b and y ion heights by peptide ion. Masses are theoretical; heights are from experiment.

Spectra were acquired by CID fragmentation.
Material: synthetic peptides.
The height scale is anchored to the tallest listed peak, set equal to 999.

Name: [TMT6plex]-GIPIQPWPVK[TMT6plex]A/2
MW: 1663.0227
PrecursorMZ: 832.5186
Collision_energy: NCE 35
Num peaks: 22
287.192 190 b1
400.276 529 b2
447.313 110 y2
463.787 20 y6^2+
497.328 60 b3
527.816 30 y7^2+
546.381 60 y3
584.358 20 y8^2+
610.413 210 b4
632.884 60 y9^2+
643.434 599 y4
689.426 50 y10^2+
738.471 699 b5
787.995 999 b10^2+
926.566 909 y6
1021.603 190 b7
1054.625 110 y7
1118.656 10 b8
1167.709 30 y8
1217.724 60 b9
1264.761 899 y9
1377.846 10 y10

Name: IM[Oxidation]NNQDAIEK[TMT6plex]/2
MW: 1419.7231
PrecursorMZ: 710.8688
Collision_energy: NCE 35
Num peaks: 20
261.127 90 b2
375.170 80 b3
376.276 999 y1
402.737 10 y5^2+
466.766 20 y6^2+
489.213 90 b4
505.318 939 y2
580.809 150 y8^2+
617.271 180 b5
618.402 490 y3
654.327 160 y9^2+
689.440 420 y4
732.298 130 b6
803.335 90 b7
804.466 400 y5
916.419 210 b8
932.525 150 y6
1045.462 290 b9
1046.568 180 y7
1160.611 370 y8

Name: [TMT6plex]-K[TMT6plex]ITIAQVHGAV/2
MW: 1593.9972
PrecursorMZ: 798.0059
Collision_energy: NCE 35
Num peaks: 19
383.204 130 y4
482.272 30 y5
493.344 50 b5^2+
557.373 340 b6^2+
587.428 60 b1
606.908 460 b7^2+
610.331 20 y6
675.437 609 b8^2+
681.368 80 y7
700.512 50 b2
703.948 809 b9^2+
739.466 999 b10^2+
801.560 20 b3
895.500 30 y9
914.644 90 b4
985.681 90 b5
1008.584 30 y10
1113.740 200 b6
1212.808 410 b7

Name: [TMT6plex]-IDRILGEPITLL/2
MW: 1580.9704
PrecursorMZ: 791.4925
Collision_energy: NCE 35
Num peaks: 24
343.254 30 b1
449.290 30 b6^2+
458.281 130 b2
459.318 30 y4
513.811 240 b7^2+
556.370 90 y5
562.856 150 y10^2+
614.382 30 b3
618.879 260 b9^2+
620.369 30 y11^2+
669.403 759 b10^2+
685.413 30 y6
725.945 999 b11^2+
727.466 270 b4
742.435 30 y7
840.550 70 b5
897.572 40 b6
968.603 10 y9
1026.615 300 b7
1123.667 10 b8
1124.704 90 y10
1236.751 110 b9
1239.731 30 y11
1337.799 30 b10

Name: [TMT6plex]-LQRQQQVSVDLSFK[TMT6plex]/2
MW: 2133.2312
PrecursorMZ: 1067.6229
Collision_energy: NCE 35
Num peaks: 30
343.254 10 b1
376.276 100 y1
471.313 20 b2
523.344 90 y2
599.349 10 b8^2+
610.376 130 y3
627.414 40 b3
706.396 150 b10^2+
723.460 819 y4
755.473 20 b4
762.938 20 b11^2+
806.454 30 b12^2+
832.470 10 y12^2+
838.487 130 y5
883.531 40 b5
896.499 20 y13^2+
937.556 30 y6
1011.590 70 b6
1024.588 170 y7
1110.658 110 b7
1123.656 40 y8
1197.690 30 b8
1251.715 40 y9
1296.759 90 b9
1379.773 20 y10
1411.786 999 b10
1507.832 50 y11
1524.870 100 b11
1611.902 60 b12
1758.970 110 b13

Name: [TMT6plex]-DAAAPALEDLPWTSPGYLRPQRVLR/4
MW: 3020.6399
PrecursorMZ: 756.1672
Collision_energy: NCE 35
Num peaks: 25
487.271 65 b3
558.308 524 b4
576.993 16 y14^3+
609.344 950 y15^3+
655.361 16 b5
677.907 115 y11^2+
685.381 65 y17^3+
721.423 180 y12^2+
726.398 279 b6
728.396 115 y18^3+
766.090 16 y19^3+
771.947 213 y13^2+
822.120 65 y21^3+
839.482 82 b7
864.986 164 y14^2+
893.157 33 y24^3+
913.513 999 y15^2+
949.850 33 b24^3+
968.525 33 b8
970.055 65 y16^2+
1027.568 164 y17^2+
1083.552 262 b9
1092.090 98 y18^2+
1148.632 16 y19^2+
1196.636 229 b10

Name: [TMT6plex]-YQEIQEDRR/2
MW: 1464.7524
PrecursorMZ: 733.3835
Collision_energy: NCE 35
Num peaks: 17
331.220 380 y2
393.234 65 b1
446.247 43 y3
473.241 11 y7^2+
521.292 65 b2
537.270 11 y8^2+
575.290 11 y4
646.328 521 b8^2+
650.335 293 b3
703.348 988 y5
763.419 76 b4
816.432 65 y6
891.477 65 b5
1020.520 228 b6
1073.533 11 y8
1135.547 999 b7
1291.648 434 b8

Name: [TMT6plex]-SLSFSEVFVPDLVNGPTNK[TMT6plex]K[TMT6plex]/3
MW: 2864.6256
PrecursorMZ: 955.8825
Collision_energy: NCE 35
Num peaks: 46
317.202 60 b1
367.270 40 y2^2+
376.276 330 y1
424.292 30 y3^2+
430.286 120 b2
474.816 30 y4^2+
517.318 80 b3
523.342 200 y5^2+
551.853 360 y6^2+
608.874 240 y7^2+
658.409 160 y8^2+
664.387 160 b4
714.951 519 y9^2+
733.534 200 y2
751.419 140 b5
772.464 50 y10^2+
820.990 929 y11^2+
847.577 180 y3
870.525 340 y12^2+
880.461 689 b6
944.059 210 y13^2+
948.624 20 y4
979.530 539 b7
993.593 160 y14^2+
1045.677 240 y5
1058.114 50 y15^2+
1101.630 160 y16^2+
1102.698 310 y6
1126.598 629 b8
1175.165 70 y17^2+
1216.741 490 y7
1225.667 999 b9
1245.686 210 b19^2+
1275.223 60 y19^2+
1315.810 140 y8
1322.719 30 b10
1428.894 40 y9
1437.746 240 b11
1543.921 50 y10
1550.830 40 b12
1640.974 440 y11
1649.899 40 b13
1740.042 20 y12
1763.942 60 b14
1820.963 30 b15
1887.110 20 y13

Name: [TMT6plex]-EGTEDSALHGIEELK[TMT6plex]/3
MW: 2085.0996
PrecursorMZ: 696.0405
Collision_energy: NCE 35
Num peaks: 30
359.213 30 b1
376.276 270 y1
416.234 20 b2
489.360 280 y2
517.282 30 b3
527.808 420 y7^2+
584.350 80 y8^2+
585.285 500 b9^2+
613.796 999 b10^2+
618.402 330 y3
619.869 110 y9^2+
646.325 70 b4
663.385 330 y10^2+
670.338 270 b11^2+
720.898 60 y11^2+
734.859 400 b12^2+
747.445 659 y4
761.352 330 b5
785.420 50 y12^2+
799.381 450 b13^2+
835.944 20 y13^2+
848.383 70 b6
855.923 460 b14^2+
860.529 240 y5
864.454 60 y14^2+
917.551 869 y6
919.421 410 b7
1032.505 749 b8
1054.609 110 y7
1169.564 30 b9

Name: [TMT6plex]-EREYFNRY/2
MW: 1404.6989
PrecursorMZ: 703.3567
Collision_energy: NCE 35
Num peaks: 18
338.182 30 y2
359.213 100 b1
404.214 10 b4^2+
446.203 10 y6^2+
452.225 20 y3
477.748 30 b5^2+
515.314 130 b2
524.254 280 y7^2+
534.769 80 b6^2+
599.294 170 y4
612.820 999 b7^2+
644.357 150 b3
762.357 180 y5
807.420 20 b4
891.400 110 y6
954.488 30 b5
1047.501 50 y7
1068.531 100 b6